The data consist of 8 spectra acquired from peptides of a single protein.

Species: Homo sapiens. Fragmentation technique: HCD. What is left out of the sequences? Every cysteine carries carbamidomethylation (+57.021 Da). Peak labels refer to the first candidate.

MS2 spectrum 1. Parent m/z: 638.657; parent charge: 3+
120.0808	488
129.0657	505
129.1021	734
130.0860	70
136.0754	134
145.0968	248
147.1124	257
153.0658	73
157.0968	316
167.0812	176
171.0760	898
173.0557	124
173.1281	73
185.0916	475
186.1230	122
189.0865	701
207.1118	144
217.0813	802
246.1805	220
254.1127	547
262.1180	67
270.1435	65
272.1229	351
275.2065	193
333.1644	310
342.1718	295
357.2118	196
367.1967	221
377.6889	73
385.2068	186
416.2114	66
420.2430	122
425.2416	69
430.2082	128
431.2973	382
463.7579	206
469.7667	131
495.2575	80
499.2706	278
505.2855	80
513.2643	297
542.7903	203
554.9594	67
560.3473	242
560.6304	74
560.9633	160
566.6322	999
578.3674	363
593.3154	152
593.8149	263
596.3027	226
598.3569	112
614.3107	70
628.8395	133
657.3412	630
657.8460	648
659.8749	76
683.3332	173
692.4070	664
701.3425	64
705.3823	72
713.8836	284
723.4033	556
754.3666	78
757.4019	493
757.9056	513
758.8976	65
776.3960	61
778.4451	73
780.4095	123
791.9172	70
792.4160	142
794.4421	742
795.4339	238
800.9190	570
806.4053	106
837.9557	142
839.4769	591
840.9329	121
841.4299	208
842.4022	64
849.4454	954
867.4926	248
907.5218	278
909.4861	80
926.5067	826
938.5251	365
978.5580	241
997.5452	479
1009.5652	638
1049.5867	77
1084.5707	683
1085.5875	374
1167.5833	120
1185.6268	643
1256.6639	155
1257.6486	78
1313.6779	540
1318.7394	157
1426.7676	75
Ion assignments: 246.1805: y2; 431.2973: y4; 578.3674: y5; 692.4070: y6; 839.4769: y7; 420.2430: y7 2+; 926.5067: y8; 463.7579: y8 2+; 997.5452: y9; 499.2706: y9 2+; 1084.5707: y10; 542.7903: y10 2+; 1185.6268: y11; 593.3154: y11 2+; 1256.6639: y12; 628.8395: y12 2+; 1313.6779: y13; 657.3412: y13 2+; 1426.7676: y14; 713.8836: y14 2+; 757.4019: y15 2+; 800.9190: y16 2+; 849.4454: y17 2+; 566.6322: y17 3+; 217.0813: b2; 909.4861: y8-NH3; 791.9172: y16-H2O 2+; 840.9329: y17-NH3 2+; 189.0865: a2; 129.0657: internal-GA; 157.0968: internal-PS-CO; 167.0812: internal-PS-H2O; 185.0916: internal-PS; 186.1230: internal-GK; 254.1127: internal-PSS-H2O; 262.1180: internal-FN; 272.1229: internal-PSS; 385.2068: internal-PSSL; 513.2643: internal-PSSLGA; 120.0808: imm F; 657.8460: y13 2+ 13C; 757.9056: y15 2+ 13C; 841.4299: y17-NH3 2+ 13C
ID: TDPSSLGATSASFNFGKKV
Conf.: almost certain

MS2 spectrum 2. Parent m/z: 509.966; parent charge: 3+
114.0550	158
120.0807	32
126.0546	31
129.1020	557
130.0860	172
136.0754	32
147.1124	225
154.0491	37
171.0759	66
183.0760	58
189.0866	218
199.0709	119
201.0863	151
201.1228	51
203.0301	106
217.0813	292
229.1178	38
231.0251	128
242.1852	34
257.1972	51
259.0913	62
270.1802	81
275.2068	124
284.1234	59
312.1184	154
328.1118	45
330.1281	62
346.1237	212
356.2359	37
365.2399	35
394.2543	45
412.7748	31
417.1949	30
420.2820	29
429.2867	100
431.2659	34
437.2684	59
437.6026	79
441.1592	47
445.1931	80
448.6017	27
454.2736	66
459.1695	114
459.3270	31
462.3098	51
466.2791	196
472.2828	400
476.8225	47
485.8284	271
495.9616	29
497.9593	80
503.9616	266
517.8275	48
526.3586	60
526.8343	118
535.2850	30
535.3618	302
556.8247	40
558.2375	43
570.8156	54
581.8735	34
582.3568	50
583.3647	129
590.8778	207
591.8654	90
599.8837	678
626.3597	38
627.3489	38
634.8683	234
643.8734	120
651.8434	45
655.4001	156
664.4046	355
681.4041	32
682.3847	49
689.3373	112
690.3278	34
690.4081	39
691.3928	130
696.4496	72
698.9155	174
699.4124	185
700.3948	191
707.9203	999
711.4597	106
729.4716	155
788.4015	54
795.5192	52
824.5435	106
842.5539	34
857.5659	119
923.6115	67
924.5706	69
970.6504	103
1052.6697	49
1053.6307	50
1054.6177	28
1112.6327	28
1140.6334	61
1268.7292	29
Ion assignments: 147.1124: y1; 275.2068: y2; 459.3270: y4; 729.4716: y6; 365.2399: y6 2+; 857.5659: y7; 429.2867: y7 2+; 970.6504: y8; 485.8284: y8 2+; 535.3618: y9 2+; 599.8837: y10 2+; 664.4046: y11 2+; 707.9203: y12 2+; 472.2828: y12 3+; 114.0550: b1; 201.0863: b2; 330.1281: b3; 459.1695: b4; 558.2375: b5; 535.2850: b9 2+; 627.3489: b11 2+; 691.3928: b12 2+; 129.1020: y1-H2O; 130.0860: y1-NH3; 257.1972: y2-H2O; 590.8778: y10-H2O 2+; 655.4001: y11-H2O 2+; 698.9155: y12-H2O 2+; 699.4124: y12-NH3 2+; 183.0760: b2-H2O; 312.1184: b3-H2O; 441.1592: b4-H2O; 682.3847: b12-H2O 2+; 503.9616: parent-H2O 3+; 189.0866: internal-SE-CO; 199.0709: internal-SE-H2O; 201.1228: internal-EV-CO; 217.0813: internal-SE; 229.1178: internal-EV; 242.1852: internal-LK; 259.0913: internal-EE; 328.1118: internal-SEE-H2O; 346.1237: internal-SEE; 445.1931: internal-SEEV
ID: (+42.01)-ASEEVLKNRAIKK
Conf.: almost certain

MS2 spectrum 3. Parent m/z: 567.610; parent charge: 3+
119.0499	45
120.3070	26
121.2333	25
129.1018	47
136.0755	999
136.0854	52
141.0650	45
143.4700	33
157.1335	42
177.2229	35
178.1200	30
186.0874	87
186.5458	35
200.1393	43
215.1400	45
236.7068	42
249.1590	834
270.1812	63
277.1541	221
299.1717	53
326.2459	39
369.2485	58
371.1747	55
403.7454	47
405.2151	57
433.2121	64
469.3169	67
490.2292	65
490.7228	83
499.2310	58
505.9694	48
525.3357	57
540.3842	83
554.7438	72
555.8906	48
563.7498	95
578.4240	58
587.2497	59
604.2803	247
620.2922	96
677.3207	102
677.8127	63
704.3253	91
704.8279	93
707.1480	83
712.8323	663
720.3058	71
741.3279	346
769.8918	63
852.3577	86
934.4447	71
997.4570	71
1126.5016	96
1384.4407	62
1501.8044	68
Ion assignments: 433.2121: y4; 604.2803: y6; 741.3279: y7; 371.1747: y7 2+; 997.4570: y9; 499.2310: y9 2+; 1126.5016: y10; 563.7498: y10 2+; 620.2922: y11 2+; 677.3207: y12 2+; 712.8323: y13 2+; 277.1541: b2; 587.2497: y6-NH3; 852.3577: y8-NH3; 490.2292: y9-H2O 2+; 490.7228: y9-NH3 2+; 554.7438: y10-H2O 2+; 704.3253: y13-NH3 2+; 249.1590: a2; 186.0874: internal-AN; 299.1717: internal-LAN; 136.0755: imm Y; 704.8279: y13-NH3 2+ 13C
ID: YLANIEQQHGNSGRN
Conf.: almost certain

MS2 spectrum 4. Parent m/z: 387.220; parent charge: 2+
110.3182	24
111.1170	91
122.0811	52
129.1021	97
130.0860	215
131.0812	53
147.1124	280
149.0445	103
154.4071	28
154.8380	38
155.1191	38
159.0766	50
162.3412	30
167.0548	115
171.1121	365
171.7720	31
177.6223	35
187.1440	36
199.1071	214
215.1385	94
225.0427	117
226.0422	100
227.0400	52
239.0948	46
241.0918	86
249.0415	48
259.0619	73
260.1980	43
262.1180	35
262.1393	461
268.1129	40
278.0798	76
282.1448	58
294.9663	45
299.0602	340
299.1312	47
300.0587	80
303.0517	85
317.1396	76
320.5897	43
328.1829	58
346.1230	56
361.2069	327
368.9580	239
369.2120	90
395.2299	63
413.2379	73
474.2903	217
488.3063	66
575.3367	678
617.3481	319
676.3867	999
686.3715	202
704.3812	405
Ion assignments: 147.1124: y1; 262.1393: y2; 361.2069: y3; 474.2903: y4; 575.3367: y5; 676.3867: y6; 199.1071: b2; 413.2379: b4; 129.1021: y1-H2O; 130.0860: y1-NH3; 282.1448: b3-H2O; 395.2299: b4-H2O; 171.1121: a2; 187.1440: internal-TL-CO; 215.1385: internal-TL; 328.1829: internal-LVD
ID: PTTLVDK
Conf.: highly likely

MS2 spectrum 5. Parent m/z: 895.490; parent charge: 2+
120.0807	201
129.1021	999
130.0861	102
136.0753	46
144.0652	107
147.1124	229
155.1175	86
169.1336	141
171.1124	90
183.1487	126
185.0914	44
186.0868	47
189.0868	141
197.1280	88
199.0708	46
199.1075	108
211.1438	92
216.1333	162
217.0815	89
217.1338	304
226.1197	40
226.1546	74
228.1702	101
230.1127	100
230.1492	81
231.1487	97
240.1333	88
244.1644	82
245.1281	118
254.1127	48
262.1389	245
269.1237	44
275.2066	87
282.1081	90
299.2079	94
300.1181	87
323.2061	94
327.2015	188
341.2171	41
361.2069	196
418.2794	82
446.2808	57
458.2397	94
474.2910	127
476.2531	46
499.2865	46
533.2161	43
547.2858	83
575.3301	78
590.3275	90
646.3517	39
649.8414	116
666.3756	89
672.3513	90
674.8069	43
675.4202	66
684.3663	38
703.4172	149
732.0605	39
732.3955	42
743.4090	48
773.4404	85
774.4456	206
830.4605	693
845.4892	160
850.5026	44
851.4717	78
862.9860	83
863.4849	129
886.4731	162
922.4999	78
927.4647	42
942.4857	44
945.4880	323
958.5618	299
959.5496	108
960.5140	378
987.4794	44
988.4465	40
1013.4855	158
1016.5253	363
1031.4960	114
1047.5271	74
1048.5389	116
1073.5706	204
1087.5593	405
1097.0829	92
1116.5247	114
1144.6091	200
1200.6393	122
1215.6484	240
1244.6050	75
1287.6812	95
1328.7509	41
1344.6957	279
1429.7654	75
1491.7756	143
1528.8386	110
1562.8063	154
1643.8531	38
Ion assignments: 147.1124: y1; 262.1389: y2; 361.2069: y3; 474.2910: y4; 773.4404: y7; 830.4605: y8; 945.4880: y9; 1016.5253: y10; 1087.5593: y11; 1200.6393: y12; 1287.6812: y13; 1344.6957: y14; 1491.7756: y15; 1562.8063: y16; 228.1702: b2; 299.2079: b3; 446.2808: b4; 590.3275: b6; 703.4172: b7; 774.4456: b8; 845.4892: b9; 960.5140: b10; 1215.6484: b13; 1429.7654: b15; 1528.8386: b16; 1643.8531: b17; 129.1021: y1-H2O; 130.0861: y1-NH3; 927.4647: y9-H2O; 211.1438: b2-NH3; 649.8414: b14-H2O 2+; 418.2794: a4; 675.4202: a7; 886.4731: parent-H2O 2+; 171.1124: internal-VA; 199.1075: internal-PT; 120.0807: imm F
ID: KVAFGSLAAN(+0.98)GPTTLVDK
Conf.: almost certain

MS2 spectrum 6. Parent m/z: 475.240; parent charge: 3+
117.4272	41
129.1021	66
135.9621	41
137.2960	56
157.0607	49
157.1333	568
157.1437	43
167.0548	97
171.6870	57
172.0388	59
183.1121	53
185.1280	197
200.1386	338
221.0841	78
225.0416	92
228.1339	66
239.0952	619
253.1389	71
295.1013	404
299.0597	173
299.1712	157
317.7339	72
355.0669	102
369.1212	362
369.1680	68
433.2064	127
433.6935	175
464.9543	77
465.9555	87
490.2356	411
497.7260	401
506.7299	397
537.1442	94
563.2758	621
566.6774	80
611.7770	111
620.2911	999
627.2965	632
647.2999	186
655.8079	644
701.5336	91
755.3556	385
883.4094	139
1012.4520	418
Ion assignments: 490.2356: y5; 627.2965: y6; 755.3556: y7; 883.4094: y8; 1012.4520: y9; 506.7299: y9 2+; 563.2758: y10 2+; 620.2911: y11 2+; 655.8079: y12 2+; 185.1280: b2; 299.1712: b3; 433.2064: y8-H2O 2+; 433.6935: y8-NH3 2+; 497.7260: y9-H2O 2+; 611.7770: y11-NH3 2+; 647.2999: y12-NH3 2+; 157.1333: a2; 200.1386: internal-NI-CO; 228.1339: internal-NI
ID: LANIEQQHGNSGR
Conf.: almost certain

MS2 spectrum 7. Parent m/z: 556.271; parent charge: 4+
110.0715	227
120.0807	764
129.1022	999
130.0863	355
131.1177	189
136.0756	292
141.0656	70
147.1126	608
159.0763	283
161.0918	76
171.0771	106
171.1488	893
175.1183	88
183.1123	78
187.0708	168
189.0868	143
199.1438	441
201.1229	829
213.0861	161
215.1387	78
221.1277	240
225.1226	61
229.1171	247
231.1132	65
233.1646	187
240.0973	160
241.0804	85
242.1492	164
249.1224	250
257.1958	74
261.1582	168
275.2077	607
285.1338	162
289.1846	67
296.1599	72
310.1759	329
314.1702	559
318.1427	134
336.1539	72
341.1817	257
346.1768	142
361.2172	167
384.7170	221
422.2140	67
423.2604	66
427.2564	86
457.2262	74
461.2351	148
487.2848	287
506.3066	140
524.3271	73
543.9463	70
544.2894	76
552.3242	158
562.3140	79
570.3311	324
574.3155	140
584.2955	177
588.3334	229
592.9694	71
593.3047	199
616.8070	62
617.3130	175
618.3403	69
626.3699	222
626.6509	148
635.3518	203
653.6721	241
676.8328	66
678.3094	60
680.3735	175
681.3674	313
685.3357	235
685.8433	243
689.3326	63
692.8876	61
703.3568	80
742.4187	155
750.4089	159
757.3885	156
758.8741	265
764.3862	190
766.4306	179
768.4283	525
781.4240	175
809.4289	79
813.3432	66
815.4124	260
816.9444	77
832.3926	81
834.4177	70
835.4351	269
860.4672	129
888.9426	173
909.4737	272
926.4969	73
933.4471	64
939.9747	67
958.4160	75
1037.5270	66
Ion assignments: 147.1126: y1; 275.2077: y2; 487.2848: y4; 588.3334: y5; 703.3568: y6; 832.3926: y7; 933.4471: y8; 616.8070: y11 2+; 685.3357: y12 2+; 457.2262: y12 3+; 758.8741: y13 2+; 815.4124: y14 2+; 543.9463: y14 3+; 888.9426: y15 2+; 592.9694: y15 3+; 626.6509: y16 3+; 129.1022: y1-H2O; 130.0863: y1-NH3; 257.1958: y2-H2O; 570.3311: y5-H2O; 676.8328: y12-NH3 2+; 240.0973: b2-H2O; 241.0804: b2-NH3; 318.1427: internal-STF-H2O; 336.1539: internal-STF; 341.1817: internal-PDK; 110.0715: imm H; 120.0807: imm F; 685.8433: y12 2+ 13C
ID: QESTFLFHGNKTEDTPDKK
Conf.: almost certain

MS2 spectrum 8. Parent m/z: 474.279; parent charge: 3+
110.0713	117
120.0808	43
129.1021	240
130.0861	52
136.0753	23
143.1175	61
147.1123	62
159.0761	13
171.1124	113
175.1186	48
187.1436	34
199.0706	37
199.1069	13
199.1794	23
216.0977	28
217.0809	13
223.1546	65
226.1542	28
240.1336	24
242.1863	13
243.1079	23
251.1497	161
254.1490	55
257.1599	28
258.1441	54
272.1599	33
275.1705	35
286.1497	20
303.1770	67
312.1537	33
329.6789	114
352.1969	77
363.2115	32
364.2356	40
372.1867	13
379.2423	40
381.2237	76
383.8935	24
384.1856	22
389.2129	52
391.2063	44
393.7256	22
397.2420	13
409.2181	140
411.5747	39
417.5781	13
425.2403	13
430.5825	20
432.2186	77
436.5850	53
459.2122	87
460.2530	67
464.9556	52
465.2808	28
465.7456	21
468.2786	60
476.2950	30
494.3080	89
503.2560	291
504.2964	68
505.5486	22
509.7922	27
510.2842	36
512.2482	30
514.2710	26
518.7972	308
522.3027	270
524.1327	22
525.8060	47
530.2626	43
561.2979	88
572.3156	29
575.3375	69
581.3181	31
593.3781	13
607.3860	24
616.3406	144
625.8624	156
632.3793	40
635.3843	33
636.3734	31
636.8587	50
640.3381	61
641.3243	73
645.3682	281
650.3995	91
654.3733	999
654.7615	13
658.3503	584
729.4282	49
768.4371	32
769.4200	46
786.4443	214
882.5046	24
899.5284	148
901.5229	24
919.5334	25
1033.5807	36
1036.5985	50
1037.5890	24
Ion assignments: 147.1123: y1; 275.1705: y2; 389.2129: y3; 460.2530: y4; 561.2979: y5; 658.3503: y6; 329.6789: y6 2+; 786.4443: y7; 393.7256: y7 2+; 899.5284: y8; 518.7972: y9 2+; 575.3375: y10 2+; 383.8935: y10 3+; 625.8624: y11 2+; 417.5781: y11 3+; 654.3733: y12 2+; 436.5850: y12 3+; 171.1124: b2; 272.1599: b3; 522.3027: b5; 635.3843: b6; 129.1021: y1-H2O; 130.0861: y1-NH3; 257.1599: y2-H2O; 258.1441: y2-NH3; 372.1867: y3-NH3; 640.3381: y6-H2O; 641.3243: y6-NH3; 768.4371: y7-H2O; 769.4200: y7-NH3; 882.5046: y8-NH3; 509.7922: y9-H2O 2+; 510.2842: y9-NH3 2+; 645.3682: y12-H2O 2+; 254.1490: b3-H2O; 504.2964: b5-H2O; 143.1175: a2; 494.3080: a5; 468.2786: parent-H2O 3+; 159.0761: internal-GT; 199.1069: internal-PT; 223.1546: internal-LH-CO; 226.1542: internal-KP; 242.1863: internal-LK; 243.1079: internal-NQ; 251.1497: internal-LH; 352.1969: internal-TLH; 364.2356: internal-LHL; 379.2423: internal-HLK; 384.1856: internal-PTAN; 409.2181: internal-GTLH; 465.2808: internal-TLHL; 476.2950: internal-HLKP; 512.2482: internal-PTANQ; 110.0713: imm H
ID: IGTLHLKPTANQK
Conf.: almost certain

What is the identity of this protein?
Nuclear pore complex protein Nup50 (NUP50, Q9UKX7).

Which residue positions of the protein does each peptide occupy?
ASEEVLKNRAIKK (30-42), KVAFGSLAANGPTTLVDK (110-127), PTTLVDK (121-127), YLANIEQQHGNSGRN (193-207), LANIEQQHGNSGR (194-206), QESTFLFHGNKTEDTPDKK (232-250), TDPSSLGATSASFNFGKKV (259-277), IGTLHLKPTANQK (378-390).

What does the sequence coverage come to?
97 of 468 amino acid residues (21%).